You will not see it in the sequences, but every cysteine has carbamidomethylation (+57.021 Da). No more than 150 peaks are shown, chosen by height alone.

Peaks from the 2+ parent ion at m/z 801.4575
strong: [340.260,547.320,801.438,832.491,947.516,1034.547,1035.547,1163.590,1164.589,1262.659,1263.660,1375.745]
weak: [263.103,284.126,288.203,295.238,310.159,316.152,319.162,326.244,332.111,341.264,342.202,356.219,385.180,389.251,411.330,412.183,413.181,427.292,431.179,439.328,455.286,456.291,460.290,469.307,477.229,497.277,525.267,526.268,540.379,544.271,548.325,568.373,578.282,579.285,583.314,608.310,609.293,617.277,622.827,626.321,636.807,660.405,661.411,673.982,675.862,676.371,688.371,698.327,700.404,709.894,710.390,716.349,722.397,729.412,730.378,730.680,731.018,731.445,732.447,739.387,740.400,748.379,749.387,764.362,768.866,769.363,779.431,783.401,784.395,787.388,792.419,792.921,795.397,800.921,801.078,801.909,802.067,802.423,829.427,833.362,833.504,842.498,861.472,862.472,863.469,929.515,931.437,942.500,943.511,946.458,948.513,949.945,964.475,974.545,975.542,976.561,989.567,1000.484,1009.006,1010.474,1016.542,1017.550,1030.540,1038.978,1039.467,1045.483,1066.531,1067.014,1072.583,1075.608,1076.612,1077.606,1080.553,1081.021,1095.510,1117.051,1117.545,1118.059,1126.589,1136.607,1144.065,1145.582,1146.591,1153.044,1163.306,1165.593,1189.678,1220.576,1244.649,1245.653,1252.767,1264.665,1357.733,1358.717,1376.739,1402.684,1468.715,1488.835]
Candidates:
#1 ILIVESDTALSATLR | 99%
PTMs: none
Formula: C70H124N18O24
Monoisotopic mass: 1600.9036 Da
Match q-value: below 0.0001
Stretches of unproven order: L14-R15
Fragment matches:
288.203,y2
316.152,internal-VES
326.244,internal-LIV
332.111,internal-ESD
340.260,b3
341.264,b3 iso1
342.202,internal-IVE
389.251,y3
411.330,a4
431.179,internal-VESD
439.328,b4
455.286,internal-LIVE
456.291,internal-LIVE iso1
460.290,y4
540.379,a5
547.320,y5
548.325,y5 iso1
568.373,b5
622.827,y12-H2O²⁺
660.405,y6
661.411,y6 iso1
688.371,y13²⁺
731.445,y7
732.447,y7 iso1
832.491,y8
947.516,y9
948.513,y9 iso1
1016.542,y10-H2O
1017.550,y10-H2O iso1
1034.547,y10
1035.547,y10 iso1
1145.582,y11-H2O
1146.591,y11-H2O iso1
1163.590,y11
1164.589,y11 iso1
1165.593,y11 iso2
1244.649,y12-H2O
1245.653,y12-H2O iso1
1262.659,y12
1263.660,y12 iso1
1264.665,y12 iso2
1357.733,y13-H2O
1358.717,y13-NH3
1375.745,y13
1376.739,y13 iso1
1488.835,y14

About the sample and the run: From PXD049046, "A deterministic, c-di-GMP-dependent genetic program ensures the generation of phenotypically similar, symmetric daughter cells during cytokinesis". Source organism: Myxococcus xanthus. The study asks how the diguanylate cyclase DmxA is recruited to the cell division site in Myxococcus xanthus and how its cytokinesis-timed c-di-GMP burst yields phenotypically similar daughter cells. Proximity labelling with miniTurbo-tagged baits (DmxA, FtsK) versus an sfGFP-miniTurbo control was used in cephalexin-treated cells to find divisome partners. Recorded for this sample: material: cells; treatment: biotin 100 µM and cephalexin 35 µg/ml; time: 4 h; medium: 1% CTT liquid medium; extract: streptavidin enrichment of biotinylated proteins, on-bead tryptic digest. The digest was prepared with trypsin. The fragmentation method was HCD, and the measurements were made on Orbitrap Exploris 480.